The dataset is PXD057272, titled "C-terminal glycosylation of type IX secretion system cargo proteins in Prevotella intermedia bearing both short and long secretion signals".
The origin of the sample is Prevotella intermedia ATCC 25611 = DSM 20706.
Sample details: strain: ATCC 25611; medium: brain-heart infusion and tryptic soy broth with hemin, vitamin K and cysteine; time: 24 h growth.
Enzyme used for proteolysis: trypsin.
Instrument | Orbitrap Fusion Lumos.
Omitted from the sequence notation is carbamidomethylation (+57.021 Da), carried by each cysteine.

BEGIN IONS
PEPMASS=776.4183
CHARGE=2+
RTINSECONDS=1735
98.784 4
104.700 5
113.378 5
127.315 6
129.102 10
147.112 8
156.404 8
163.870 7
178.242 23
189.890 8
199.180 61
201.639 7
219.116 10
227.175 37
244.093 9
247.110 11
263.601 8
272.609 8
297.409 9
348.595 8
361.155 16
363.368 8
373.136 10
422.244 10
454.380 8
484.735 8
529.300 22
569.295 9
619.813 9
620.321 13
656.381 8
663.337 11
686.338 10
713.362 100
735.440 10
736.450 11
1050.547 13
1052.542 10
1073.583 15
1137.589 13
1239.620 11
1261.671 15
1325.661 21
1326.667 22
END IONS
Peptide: ILSTSGEESLIM[+15.9949]KK
Conf.: 99%
Mass error: -0.3 ppm
Matched intensity: 41%
Backbone bonds with an ion: 7 of 13
Measured neutral mass: 1550.822 Da
Order not shown by the fragments: G6-E8, S9-I11, M12-K13
Interpreted peaks: {"199.180": "a(2)", "227.175": "b(2)", "1326.667": "y(12) 13C", "1325.661": "y(12)", "1073.583": "y(10)-CH4SO", "1137.589": "y(10)", "1050.547": "y(9)", "620.321": "y(11)++ 13C", "663.337": "y(12)++", "129.102": "y(1)-H2O", "735.440": "y(6)", "422.244": "y(3)", "569.295": "y(10)++", "619.813": "y(11)++", "147.112": "y(1)"}